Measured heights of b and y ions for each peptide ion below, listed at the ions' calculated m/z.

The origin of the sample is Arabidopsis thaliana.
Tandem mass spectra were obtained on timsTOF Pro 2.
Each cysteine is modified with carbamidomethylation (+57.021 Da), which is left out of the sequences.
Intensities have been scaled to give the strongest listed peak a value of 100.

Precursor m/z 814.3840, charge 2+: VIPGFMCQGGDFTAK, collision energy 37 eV
638.314 100 y6
695.336 93 y7
823.394 73 y8
983.425 56 y9
1261.534 9 y11
1415.608 45 y13

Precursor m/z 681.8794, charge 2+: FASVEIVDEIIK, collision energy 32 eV
219.113 100 b2
373.281 74 y3
534.256 40 b5
716.419 59 y6
829.503 28 y7
958.546 59 y8
1144.646 44 y10
1215.683 34 y11

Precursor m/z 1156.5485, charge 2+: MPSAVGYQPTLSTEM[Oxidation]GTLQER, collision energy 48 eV
387.170 100 b4
486.238 61 b5
706.323 72 b7
834.381 58 b8
850.409 42 y7
1167.531 60 y10
1478.716 50 y13

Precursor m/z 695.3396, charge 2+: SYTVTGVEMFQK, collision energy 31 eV
251.103 31 b2
275.171 25 y2
352.150 42 b3
682.323 35 y5
781.391 28 y6
838.413 100 y7
939.460 43 y8
1038.529 77 y9
1139.577 48 y10

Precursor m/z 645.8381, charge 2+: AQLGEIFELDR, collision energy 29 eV
403.230 79 y3
499.251 61 b5
532.273 67 y4
612.335 95 b6
679.341 66 y5
792.425 64 y6
921.468 48 y7
978.489 100 y8
1091.573 69 y9

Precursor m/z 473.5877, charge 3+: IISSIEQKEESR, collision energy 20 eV
509.762 75 y8 2+
520.236 62 y4
596.794 100 y10 2+
653.336 51 y11 2+
776.390 28 y6
905.432 56 y7
1018.516 65 y8
1192.580 13 y10